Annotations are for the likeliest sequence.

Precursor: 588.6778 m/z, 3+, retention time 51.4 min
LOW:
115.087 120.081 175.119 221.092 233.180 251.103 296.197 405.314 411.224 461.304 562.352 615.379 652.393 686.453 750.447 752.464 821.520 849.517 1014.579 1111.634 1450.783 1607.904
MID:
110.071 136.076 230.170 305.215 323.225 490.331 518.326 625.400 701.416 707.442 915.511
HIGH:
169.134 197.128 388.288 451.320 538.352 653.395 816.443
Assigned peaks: [(451.320, "y1+ +K(+304.21)"), (538.352, "y2+ +S"), (701.416, "y3+ +Y"), (816.443, "y4+ +D"), (915.511, "y5+ +V"), (1014.579, "y6+ +V"), (1111.634, "y7+ +P"), (221.092, "b2+ +YG"), (653.395, "b3+ +K(+304.21)"), (750.447, "b4+ +P"), (849.517, "b5+ +V"), (625.400, "a3+"), (821.520, "a5+"), (169.134, "int(PV-CO)"), (197.128, "int(PV)"), (251.103, "int(YS)"), (296.197, "int(PVV)"), (411.224, "int(PVVD)"), (490.331, "int(GK(+304.21))"), (686.453, "int(GK(+304.21)PV)"), (136.076, "Y immonium"), (305.215, "intact tag")]
Best hit: YGK(+304.21)PVVDYSK(+304.21), 99%
Formula: C70[13C]14H132N14[15N]4O22; Calculated monoisotopic mass: 1763.0115 Da; Precursor mass error: +0.1 ppm; Intensity explained: 75%; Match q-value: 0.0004; Residues the ladder does not order: Y1-G2

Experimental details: Sample from Rattus norvegicus. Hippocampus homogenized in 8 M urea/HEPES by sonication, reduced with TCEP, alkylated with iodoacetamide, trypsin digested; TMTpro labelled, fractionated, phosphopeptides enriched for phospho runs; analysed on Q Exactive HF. The digesting enzyme was trypsin. These spectra were measured on Q Exactive HF.